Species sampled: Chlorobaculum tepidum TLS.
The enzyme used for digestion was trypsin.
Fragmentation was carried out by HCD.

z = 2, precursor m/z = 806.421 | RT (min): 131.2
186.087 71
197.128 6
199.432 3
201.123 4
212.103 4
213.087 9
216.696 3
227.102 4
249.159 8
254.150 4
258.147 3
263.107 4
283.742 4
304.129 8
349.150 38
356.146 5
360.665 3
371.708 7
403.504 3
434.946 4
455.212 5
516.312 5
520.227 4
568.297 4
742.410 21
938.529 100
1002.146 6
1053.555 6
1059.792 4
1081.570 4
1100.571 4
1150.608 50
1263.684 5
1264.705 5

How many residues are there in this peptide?
The peptide has 14 residues.

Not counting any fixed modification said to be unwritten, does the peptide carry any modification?
The answer is no.

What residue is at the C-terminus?
Arginine (R).

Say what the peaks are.
186.087 b2+, 197.128 int(PV), 213.087 int(PD), 227.102 int(PE), 349.150 b3+, 356.146 int(PEE), 455.212 int(VPEE), 516.312 y4+, 568.297 int(PEEVL), 742.410 y6+, 938.529 y8+, 1053.555 y9+, 1150.608 y10+, 1263.684 y11+

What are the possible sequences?
- GQYLPDPVPEEVLR [very strong]

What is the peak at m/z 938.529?
The peak at m/z 938.529 is the ion y8+, which here means the last 8 residues (PVPEEVLR), charge 1+.

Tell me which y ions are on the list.
y4, y6, y8, y9, y10 and y11.

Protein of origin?
5,6-dimethylbenzimidazole synthase (CT0937, Q8KDV7), residues 23 to 36.

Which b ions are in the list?
b2 and b3.